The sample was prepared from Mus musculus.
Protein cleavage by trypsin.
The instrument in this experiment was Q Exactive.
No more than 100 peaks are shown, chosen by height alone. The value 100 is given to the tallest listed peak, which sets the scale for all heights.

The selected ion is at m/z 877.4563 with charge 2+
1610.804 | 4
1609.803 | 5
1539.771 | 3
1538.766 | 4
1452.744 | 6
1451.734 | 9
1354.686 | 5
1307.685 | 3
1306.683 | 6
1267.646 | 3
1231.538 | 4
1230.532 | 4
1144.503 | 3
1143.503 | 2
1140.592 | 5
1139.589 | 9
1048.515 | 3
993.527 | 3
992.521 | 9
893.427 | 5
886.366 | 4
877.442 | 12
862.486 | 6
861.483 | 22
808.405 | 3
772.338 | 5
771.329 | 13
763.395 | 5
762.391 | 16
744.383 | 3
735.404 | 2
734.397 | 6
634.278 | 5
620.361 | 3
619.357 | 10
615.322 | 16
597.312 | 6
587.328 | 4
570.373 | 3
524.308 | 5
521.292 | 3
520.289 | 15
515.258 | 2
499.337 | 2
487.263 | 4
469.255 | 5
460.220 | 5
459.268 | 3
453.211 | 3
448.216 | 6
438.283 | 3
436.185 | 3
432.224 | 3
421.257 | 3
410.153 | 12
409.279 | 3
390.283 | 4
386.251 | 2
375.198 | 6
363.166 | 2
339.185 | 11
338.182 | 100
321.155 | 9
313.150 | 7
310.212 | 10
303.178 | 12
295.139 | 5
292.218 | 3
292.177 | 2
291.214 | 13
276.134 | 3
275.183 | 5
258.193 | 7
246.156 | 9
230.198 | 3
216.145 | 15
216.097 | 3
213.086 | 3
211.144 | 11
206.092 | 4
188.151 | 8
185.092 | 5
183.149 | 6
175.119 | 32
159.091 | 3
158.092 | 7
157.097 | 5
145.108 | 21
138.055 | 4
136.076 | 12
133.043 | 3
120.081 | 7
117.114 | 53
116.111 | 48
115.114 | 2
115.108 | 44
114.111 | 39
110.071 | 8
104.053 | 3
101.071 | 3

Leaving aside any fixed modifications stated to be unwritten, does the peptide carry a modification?
Yes, list an iTRAQ 4-plex tag on the N-terminus.

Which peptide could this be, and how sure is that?
1) [iTRAQ4plex]-ASPSQFMPLVVDYR (prob. 0.99)

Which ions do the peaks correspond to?
175.119 = y(1), 338.182 = y(2), 453.211 = y(3), 861.483 = y(7), 992.521 = y(8), 1139.589 = y(9), 1267.646 = y(10), 1354.686 = y(11), 1451.734 = y(12), 1538.766 = y(13), 216.145 = b(1), 303.178 = b(2), 487.263 = b(4), 615.322 = b(5), 762.391 = b(6), 893.427 = b(7), 158.092 = y(1)-NH3, 321.155 = y(2)-NH3, 436.185 = y(3)-NH3, 469.255 = b(4)-H2O, 597.312 = b(5)-H2O, 744.383 = b(6)-H2O, 188.151 = a(1), 275.183 = a(2), 459.268 = a(4), 587.328 = a(5), 734.397 = a(6), 157.097 = internal SP-CO, 183.149 = internal PL-CO, 185.092 = internal SP, 211.144 = internal PL, 216.097 = internal SQ, 276.134 = internal QF, 295.139 = internal PSQ-H2O, 310.212 = internal PLV, 313.150 = internal PSQ, 363.166 = internal SQF, 409.279 = internal PLVV, 460.220 = internal PSQF, 524.308 = internal PLVVD, 101.071 = imm. Q, 104.053 = imm. M, 120.081 = imm. F, 136.076 = imm. Y, 145.108 = cleaved tag, 114.111 = tag reporter, 115.108 = tag reporter, 115.114 = tag reporter, 116.111 = tag reporter, 117.114 = tag reporter, 339.185 = y(2) M+1, 735.404 = a(6) M+1, 763.395 = b(6) M+1, 862.486 = y(7) M+1, 993.527 = y(8) M+1, 1140.592 = y(9) M+1, 1452.744 = y(12) M+1, 1539.771 = y(13) M+1

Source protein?
Polyribonucleotide nucleotidyltransferase 1, mitochondrial (Pnpt1, Q8K1R3), residues 90 to 103.